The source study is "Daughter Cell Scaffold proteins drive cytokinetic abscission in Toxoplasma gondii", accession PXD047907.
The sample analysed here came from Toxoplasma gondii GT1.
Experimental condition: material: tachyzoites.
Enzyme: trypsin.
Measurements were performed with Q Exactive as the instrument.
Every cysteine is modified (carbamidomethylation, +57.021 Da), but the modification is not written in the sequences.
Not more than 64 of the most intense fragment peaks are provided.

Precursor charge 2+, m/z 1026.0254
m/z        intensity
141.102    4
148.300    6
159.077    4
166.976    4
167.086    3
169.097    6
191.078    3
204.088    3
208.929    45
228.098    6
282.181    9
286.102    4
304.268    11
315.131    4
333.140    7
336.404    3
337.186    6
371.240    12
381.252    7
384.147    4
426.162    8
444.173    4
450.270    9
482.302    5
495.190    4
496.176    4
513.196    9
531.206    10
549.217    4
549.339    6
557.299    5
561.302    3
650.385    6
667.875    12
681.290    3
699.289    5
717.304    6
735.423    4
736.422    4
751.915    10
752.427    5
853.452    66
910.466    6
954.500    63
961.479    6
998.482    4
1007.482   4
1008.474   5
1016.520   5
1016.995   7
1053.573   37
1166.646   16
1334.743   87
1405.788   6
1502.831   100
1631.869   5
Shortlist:
- SSASSEPAPALVTPGAAGEPVR | 99%
Molecular formula: C87H143N25O32
Calculated monoisotopic mass: 2050.0331 Da
Mass error: +1.5 ppm
Bond coverage: 11 of 21
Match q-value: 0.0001
Protein match: MIR domain-containing protein (TGGT1_228630, S7W631)
Position in protein: 163-184
Stretches of unproven order: S1-S4, P9-A10, P14-A17, G18-E19, P20-R22
Ion assignments: 141.102 = internal PA-CO, 159.077 = internal SA, 169.097 = internal PA, 228.098 = b3-H2O, 282.181 = internal PAL, 315.131 = b4-H2O, 333.140 = b4, 337.186 = internal PAPA, 371.240 = y3, 381.252 = internal PALV, 450.270 = internal PAPAL, 531.206 = b6-H2O, 549.217 = b6, 549.339 = internal PAPALV, 557.299 = y5, 667.875 = y14++, 699.289 = b8-H2O, 717.304 = b8, 751.915 = y16++, 853.452 = y9, 954.500 = y10, 998.482 = b11, 1053.573 = y11, 1166.646 = y12, 1334.743 = y14, 1405.788 = y15, 1502.831 = y16, 1631.869 = y17